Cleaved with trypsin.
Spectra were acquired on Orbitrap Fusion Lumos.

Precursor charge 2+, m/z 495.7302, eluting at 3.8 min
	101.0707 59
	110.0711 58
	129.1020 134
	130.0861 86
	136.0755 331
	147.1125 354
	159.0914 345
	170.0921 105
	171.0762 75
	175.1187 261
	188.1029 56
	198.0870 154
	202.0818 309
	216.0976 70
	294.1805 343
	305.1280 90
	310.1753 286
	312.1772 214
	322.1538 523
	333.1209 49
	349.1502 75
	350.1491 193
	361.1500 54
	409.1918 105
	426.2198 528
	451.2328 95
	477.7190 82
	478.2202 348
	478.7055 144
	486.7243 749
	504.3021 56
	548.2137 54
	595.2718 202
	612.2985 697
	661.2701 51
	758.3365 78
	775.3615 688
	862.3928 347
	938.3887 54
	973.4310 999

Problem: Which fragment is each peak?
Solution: 175.12 y1 +R, 312.18 y2 +H, 426.22 y3 +N, 612.30 y4 +W, 775.36 y5 +Y, 862.39 y6 +S, 216.10 b2 +QS, 409.19 y3-NH3, 595.27 y4-NH3, 758.34 y5-NH3, 198.09 b2-H2O, 361.15 b3-H2O, 548.21 b4-NH3, 661.27 b5-H2O, 101.07 a1, 188.10 a2, 486.72 precursor-H2O^2, 322.15 internal YW-CO, 350.15 internal YW, 110.07 immonium H, 136.08 immonium Y, 159.09 immonium W

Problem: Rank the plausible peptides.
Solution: QSYWNHR (firm, 99%)

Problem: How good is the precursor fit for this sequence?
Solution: The calculated value is m/z 495.7307, and the resulting error is -0.9 ppm.